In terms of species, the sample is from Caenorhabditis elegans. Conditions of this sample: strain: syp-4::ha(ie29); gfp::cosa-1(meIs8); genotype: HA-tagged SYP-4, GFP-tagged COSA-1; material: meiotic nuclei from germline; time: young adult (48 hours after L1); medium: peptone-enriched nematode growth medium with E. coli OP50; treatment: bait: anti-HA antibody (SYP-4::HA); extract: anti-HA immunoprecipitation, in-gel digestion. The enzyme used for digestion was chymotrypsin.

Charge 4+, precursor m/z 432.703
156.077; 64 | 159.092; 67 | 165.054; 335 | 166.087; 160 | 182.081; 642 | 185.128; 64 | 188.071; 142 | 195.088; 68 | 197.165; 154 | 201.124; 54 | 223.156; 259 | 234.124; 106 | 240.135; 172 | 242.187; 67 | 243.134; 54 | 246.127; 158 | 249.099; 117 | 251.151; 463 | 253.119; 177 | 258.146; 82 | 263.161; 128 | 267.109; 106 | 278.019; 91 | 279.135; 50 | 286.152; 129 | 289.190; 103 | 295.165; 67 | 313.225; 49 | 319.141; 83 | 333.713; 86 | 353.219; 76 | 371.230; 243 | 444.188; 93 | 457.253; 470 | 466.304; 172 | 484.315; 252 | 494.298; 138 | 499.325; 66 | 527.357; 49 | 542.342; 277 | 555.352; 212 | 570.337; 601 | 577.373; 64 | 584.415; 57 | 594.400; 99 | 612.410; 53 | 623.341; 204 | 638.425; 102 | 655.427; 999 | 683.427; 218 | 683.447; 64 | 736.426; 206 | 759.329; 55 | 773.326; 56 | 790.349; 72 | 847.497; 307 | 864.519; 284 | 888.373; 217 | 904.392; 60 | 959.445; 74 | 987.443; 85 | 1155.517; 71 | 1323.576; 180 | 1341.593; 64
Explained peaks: 159.092 -> W immonium, 246.127 -> a2+, 444.188 -> y7-NH3++, 773.326 -> y6-NH3+, 790.349 -> y6+, 904.392 -> y7+, 1323.576 -> y11-H2O+, 1341.593 -> y11+
Suggested sequence: LC(cam)IHGDKNQGERDW
Assignment confidence: possible, 60%
Observed mass: 1726.783 Da